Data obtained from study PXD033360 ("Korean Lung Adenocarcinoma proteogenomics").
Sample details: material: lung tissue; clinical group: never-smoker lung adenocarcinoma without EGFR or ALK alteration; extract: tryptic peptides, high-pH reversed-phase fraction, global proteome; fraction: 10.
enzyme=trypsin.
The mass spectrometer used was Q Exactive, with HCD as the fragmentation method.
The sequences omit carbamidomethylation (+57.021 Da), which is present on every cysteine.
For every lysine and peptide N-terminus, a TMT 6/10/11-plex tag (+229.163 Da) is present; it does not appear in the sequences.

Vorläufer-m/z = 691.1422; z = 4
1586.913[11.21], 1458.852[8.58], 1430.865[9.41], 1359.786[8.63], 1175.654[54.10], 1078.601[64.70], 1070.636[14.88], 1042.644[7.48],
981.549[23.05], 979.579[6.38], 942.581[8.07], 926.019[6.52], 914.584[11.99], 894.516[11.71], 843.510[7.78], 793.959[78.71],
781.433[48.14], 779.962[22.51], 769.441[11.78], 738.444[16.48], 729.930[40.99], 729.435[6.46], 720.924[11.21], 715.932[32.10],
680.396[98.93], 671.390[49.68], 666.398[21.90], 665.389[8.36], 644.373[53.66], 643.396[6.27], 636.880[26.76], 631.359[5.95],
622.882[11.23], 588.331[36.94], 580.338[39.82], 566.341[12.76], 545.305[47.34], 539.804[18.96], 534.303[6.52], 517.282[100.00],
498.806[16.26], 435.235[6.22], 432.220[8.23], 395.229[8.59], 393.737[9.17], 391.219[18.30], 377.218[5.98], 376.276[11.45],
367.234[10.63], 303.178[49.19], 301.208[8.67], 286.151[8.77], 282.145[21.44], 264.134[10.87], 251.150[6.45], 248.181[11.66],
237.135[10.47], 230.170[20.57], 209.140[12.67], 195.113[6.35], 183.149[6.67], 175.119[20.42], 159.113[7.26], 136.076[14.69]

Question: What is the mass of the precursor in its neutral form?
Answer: The m/z less the proton mass (1.00728), all multiplied by 4, is 2760.540 Da.

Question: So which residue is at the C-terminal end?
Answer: The residue is arginine (R).

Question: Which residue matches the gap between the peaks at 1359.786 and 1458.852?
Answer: gap=99.066; residue=valine (V); residue mass=99.068

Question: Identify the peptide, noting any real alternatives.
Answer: ATDLRPIYISVQPPSLHVLEQR, 0.99

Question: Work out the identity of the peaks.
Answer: 136.076: immonium Y; 175.119: y(1)+; 195.113: int. PP; 209.140: int. HV-CO; 230.170: tag ion; 237.135: int. HV; 251.150: int. LH; 264.134: int. PPS-H2O; 282.145: int. PPS; 286.151: y(2)-NH3+; 301.208: b(1)+; 303.178: y(2)+; 391.219: y(6)++; 393.737: b(5)++; 395.229: int. PPSL; 432.220: y(3)+; 435.235: int. PSLH; 498.806: b(7)++; 517.282: b(3)+; 534.303: int. PSLHV; 539.804: y(9)++; 545.305: y(4)+; 580.338: b(8)++; 588.331: y(10)++; 631.359: int. PPSLHV; 636.880: b(9)++; 644.373: y(5)+; 671.390: b(10)-H2O++; 680.396: b(10)++; 720.924: b(11)-H2O++; 729.930: b(11)++; 769.441: b(5)-NH3+; 781.433: y(6)+; 793.959: b(12)++; 894.516: y(7)+; 926.019: b(15)-NH3++; 979.579: b(7)-NH3+; 981.549: y(8)+; 1078.601: y(9)+; 1175.654: y(10)+; 1359.786: b(10)+; 1430.865: a(11)+; 1458.852: b(11)+; 1586.913: b(12)+

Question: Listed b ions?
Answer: b1, b3, b5, b7, b8, b9, b10, b11 and b12.

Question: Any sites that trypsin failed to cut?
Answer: No, none.

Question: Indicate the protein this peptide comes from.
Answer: Guanylate kinase (GUK1, Q16774), residues 112 to 133.